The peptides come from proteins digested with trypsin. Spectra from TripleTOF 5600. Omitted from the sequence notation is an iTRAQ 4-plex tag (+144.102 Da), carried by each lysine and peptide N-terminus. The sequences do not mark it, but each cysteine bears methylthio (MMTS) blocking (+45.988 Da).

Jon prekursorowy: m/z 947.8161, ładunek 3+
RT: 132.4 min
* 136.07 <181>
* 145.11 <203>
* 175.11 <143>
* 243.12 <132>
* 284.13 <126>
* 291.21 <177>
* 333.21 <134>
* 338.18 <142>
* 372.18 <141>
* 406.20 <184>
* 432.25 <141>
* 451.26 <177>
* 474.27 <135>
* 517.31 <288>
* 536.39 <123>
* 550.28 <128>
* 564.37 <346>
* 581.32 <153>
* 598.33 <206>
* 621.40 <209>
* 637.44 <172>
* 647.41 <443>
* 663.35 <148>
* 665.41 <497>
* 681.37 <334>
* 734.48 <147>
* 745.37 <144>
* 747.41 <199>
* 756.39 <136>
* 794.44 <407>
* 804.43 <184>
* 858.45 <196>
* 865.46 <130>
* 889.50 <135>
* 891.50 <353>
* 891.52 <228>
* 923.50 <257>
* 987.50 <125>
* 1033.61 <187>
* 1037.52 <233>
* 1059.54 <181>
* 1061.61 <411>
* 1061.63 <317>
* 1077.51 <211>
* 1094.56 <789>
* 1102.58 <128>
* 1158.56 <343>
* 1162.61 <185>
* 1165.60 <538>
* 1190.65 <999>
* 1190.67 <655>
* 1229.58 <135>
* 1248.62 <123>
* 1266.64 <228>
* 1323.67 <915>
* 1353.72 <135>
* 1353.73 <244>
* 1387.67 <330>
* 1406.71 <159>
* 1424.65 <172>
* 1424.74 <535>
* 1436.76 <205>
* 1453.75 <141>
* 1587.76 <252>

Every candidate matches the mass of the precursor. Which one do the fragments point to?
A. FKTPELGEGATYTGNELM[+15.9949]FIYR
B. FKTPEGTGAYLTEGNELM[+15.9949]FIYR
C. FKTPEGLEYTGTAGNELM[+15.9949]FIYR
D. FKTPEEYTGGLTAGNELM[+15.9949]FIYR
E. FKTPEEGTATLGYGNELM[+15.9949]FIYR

Answer C: FKTPEGLEYTGTAGNELM[+15.9949]FIYR.

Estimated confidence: near certain, 99%
Fragment ions: Imm-Y = 136.07, whole tag = 145.11, b3 2+ = 333.21, y2 = 338.18, internal LEY = 406.20, y3 = 451.26, a2 = 536.39, b2 = 564.37, y4-NH3 = 581.32, y4 = 598.33, a3 = 637.44, b3-H2O = 647.41, b3 = 665.41, y5-CH4SO = 681.37, y5 = 745.37, b11-H2O 2+ = 747.41, b11 2+ = 756.39, y6 = 858.45, b5 = 891.52, y7-CH4SO = 923.50, y7 = 987.50, b7 = 1061.63, y9-CH4SO = 1094.56, y9 = 1158.56, y10-CH4SO = 1165.60, b8 = 1190.67, y10 = 1229.58, y21-H2O 2+ = 1266.64, y12-CH4SO = 1323.67, b9 = 1353.73, y12 = 1387.67, b10-H2O = 1436.76